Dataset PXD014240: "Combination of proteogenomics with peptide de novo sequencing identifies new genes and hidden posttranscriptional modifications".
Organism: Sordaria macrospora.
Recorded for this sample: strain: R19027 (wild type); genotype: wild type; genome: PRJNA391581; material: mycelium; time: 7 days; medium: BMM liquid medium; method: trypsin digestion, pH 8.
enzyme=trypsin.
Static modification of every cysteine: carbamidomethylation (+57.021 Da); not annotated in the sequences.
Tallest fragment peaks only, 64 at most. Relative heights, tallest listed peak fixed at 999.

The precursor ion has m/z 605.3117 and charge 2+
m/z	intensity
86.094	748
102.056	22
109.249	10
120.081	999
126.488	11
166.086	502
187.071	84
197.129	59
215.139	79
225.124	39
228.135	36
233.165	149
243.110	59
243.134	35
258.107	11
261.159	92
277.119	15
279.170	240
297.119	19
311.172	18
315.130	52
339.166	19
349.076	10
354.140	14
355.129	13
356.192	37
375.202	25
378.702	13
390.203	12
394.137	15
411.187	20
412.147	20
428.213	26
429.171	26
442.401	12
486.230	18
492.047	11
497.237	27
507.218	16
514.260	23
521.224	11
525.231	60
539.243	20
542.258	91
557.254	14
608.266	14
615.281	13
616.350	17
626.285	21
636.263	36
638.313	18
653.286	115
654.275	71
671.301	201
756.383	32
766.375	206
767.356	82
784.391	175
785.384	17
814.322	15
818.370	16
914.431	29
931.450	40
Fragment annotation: 102.06 a1, 120.08 imm F, 166.09 y1, 187.07 GE internal, 215.14 a2, 225.12 b2-H2O, 228.14 NI internal, 243.11 QN internal, 243.13 b2, 258.11 EQ internal, 261.16 y2-H2O, 279.17 y2, 297.12 GEQ-H2O internal, 315.13 GEQ internal, 356.19 QNI internal, 375.20 NIF internal, 411.19 b4-H2O, 428.21 IGEQ internal, 429.17 GEQN internal, 539.24 b5-H2O, 557.25 b5, 653.29 b6-H2O, 654.28 b6-NH3, 671.30 b6, 766.38 b7-H2O, 767.36 b7-NH3, 784.39 b7, 914.43 b8-NH3, 931.45 b8
Top candidate: EIGEQNIFLF
Estimated confidence: 0.99
Chemical formula: C57H84N12O17; Error: +0.9 ppm; Intensity explained: 68%; Cleavages seen: 6 of 9; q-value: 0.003; From protein: Alpha-1,4 glucan phosphorylase (SMACR_09126, A0A8S8ZGG3); Protein's organism: Sordaria macrospora; Cleavage: one end was not made by the enzyme; Residues whose order the peaks leave open: E1-I2, G3-Q5